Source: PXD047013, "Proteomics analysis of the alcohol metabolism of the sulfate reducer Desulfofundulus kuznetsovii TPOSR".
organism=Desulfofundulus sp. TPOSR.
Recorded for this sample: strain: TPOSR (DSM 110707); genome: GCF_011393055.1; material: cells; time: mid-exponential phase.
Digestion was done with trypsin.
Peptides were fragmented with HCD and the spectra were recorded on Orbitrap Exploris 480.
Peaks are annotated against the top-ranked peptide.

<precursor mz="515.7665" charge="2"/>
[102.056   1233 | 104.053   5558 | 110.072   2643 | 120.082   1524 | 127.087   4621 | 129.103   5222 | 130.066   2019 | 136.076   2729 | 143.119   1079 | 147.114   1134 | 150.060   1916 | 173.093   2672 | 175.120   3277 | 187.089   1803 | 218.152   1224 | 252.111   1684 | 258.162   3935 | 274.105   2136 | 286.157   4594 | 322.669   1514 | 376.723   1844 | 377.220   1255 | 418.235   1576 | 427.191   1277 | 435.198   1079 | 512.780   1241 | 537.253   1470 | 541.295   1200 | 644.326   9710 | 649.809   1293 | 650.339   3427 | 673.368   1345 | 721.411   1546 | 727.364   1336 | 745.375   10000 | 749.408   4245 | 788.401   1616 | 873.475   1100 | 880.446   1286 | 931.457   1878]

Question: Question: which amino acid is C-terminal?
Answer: Lysine, written K.

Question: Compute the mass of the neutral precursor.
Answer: That works out to 1029.518 Da: (m/z − 1.00728) × 2.

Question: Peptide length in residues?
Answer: The peptide is 9 residues long.

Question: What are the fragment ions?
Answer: y7+ 745.375, y6+ 644.326, y1-H2O+ 129.103, b2+ 286.157, a2+ 258.162, y8+ 931.457, y4+ 418.235, y6++ 322.669, y7-H2O+ 727.364, immonium E 102.056, y2+ 218.152, y1+ 147.114

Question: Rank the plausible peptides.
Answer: VWTPEAEAK (prob. 99%)

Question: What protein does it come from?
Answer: Formate--tetrahydrofolate ligase (fhs, A0A1M6DXT7, Desulfofundulus thermosubterraneus), residues 490 to 498.

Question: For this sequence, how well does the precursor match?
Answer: The calculated value is m/z 515.7638, and the resulting error is +5.2 ppm.

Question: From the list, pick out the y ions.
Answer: y1, y2, y4, y6, y7 and y8.

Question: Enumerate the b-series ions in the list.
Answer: b2.